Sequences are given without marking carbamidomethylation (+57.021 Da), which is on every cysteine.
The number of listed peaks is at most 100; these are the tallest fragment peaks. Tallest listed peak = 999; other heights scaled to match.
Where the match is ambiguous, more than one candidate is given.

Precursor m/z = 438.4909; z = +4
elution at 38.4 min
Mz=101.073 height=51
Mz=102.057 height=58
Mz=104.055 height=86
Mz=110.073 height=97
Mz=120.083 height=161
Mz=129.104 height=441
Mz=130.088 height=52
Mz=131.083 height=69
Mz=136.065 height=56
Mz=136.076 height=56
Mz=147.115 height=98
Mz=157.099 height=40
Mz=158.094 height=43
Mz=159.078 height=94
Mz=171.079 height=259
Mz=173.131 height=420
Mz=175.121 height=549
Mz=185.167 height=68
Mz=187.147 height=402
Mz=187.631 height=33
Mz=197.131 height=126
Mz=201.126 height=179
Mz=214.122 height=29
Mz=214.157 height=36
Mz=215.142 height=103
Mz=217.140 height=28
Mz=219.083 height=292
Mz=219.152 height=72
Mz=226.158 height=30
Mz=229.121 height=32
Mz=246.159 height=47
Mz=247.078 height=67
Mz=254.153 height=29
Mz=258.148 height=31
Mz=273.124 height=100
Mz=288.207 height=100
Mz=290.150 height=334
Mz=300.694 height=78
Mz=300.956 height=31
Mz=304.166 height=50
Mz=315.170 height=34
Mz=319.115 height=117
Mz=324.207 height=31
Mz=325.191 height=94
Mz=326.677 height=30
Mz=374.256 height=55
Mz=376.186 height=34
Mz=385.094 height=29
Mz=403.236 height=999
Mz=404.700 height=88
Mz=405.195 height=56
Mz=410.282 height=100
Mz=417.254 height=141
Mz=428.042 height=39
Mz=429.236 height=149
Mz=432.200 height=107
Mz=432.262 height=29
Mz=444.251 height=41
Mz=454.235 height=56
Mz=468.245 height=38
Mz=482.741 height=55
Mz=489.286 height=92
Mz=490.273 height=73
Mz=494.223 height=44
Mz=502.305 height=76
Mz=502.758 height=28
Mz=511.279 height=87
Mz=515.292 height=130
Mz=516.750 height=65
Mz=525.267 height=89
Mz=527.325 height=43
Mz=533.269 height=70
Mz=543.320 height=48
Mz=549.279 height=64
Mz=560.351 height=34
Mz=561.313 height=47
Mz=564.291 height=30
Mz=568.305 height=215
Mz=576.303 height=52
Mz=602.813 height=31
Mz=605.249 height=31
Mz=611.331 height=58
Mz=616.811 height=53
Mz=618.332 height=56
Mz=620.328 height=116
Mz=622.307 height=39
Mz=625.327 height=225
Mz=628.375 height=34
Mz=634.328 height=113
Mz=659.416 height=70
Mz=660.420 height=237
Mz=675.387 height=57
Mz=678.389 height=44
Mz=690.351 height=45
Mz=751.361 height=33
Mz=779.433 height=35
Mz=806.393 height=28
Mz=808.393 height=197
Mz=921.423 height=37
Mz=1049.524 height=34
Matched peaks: 175.12 [y1], 290.15 [y2], 403.24 [y3], 502.31 [y4], 201.13 [b2], 444.25 [b4], 515.29 [b5], 258.15 [b5++], 628.38 [b6], 511.28 [b9++], 568.31 [b10++], 625.33 [b11++], 158.09 [y1-NH3], 273.12 [y2-NH3], 616.81 [b11-NH3++], 173.13 [a2], 315.17 [int(KDA)], 101.07 [imm. Q], 110.07 [imm. H]
Peptide: SIKDALQHQNNVLDR [very strong]
Mass error: +12.7 ppm | Matched intensity: 37% | Bond coverage: 10 of 14 | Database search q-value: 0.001 | Taxon: Carnobacterium maltaromaticum | Neutral mass: 1749.934 Da | Order taken from the database: S1-I2, K3-D4, Q7-Q9

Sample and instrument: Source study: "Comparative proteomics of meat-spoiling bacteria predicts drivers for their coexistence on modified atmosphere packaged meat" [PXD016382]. Sample conditions: material: bacterial cells; medium: meat simulation medium; time: exponential growth phase. Enzyme used for proteolysis: trypsin. Mass spectrometer Q Exactive HF-X, fragmentation HCD.